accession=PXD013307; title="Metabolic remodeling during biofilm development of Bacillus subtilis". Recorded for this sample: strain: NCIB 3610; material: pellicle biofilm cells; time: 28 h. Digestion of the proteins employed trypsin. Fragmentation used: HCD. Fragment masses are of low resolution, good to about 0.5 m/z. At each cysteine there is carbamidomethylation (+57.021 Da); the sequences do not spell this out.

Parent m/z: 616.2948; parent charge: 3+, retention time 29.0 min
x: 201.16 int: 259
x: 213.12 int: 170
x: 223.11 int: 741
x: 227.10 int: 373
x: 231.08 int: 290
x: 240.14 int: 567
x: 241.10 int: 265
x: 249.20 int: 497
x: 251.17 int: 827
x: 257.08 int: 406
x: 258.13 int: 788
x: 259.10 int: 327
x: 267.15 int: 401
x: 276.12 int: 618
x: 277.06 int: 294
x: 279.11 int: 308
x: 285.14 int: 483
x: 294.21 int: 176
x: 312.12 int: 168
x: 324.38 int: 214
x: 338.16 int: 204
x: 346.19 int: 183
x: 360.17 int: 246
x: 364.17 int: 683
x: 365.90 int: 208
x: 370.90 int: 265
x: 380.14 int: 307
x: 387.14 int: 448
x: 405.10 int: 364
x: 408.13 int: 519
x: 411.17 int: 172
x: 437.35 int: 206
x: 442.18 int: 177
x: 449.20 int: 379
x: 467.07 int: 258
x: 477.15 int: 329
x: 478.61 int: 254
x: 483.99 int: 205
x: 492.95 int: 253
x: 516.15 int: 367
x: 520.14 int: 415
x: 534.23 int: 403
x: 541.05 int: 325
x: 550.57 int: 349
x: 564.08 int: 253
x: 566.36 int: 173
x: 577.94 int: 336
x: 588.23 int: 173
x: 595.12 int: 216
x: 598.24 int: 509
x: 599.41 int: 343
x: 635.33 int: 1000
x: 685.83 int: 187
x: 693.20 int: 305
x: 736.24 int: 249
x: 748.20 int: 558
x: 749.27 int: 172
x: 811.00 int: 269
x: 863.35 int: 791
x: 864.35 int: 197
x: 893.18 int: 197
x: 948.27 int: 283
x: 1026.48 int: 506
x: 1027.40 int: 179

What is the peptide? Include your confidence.
PEHLSEKYDLTEEEK (almost certain, 99%)

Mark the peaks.
227.10 b(2); 276.12 y(2); 346.19 b(3)-H2O; 364.17 b(3); 405.10 y(3); 411.17 b(7)(2+); 477.15 b(4); 492.95 b(8)(2+); 534.23 y(4); 550.57 b(9)(2+); 577.94 y(9)(2+); 635.33 y(5); 685.83 y(11)(2+); 811.00 y(13)(2+); 863.35 y(7); 864.35 y(7) M+1; 1026.48 y(8); 1027.40 y(8) M+1

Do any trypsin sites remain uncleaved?
Number missed: 1, directly after K7.

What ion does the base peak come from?
mz=635.33; ion=y(5); description=the last 5 residues (TEEEK), charge 1+

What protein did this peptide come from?
Acireductone dioxygenase (mtnD, O31669), residues 40 to 54.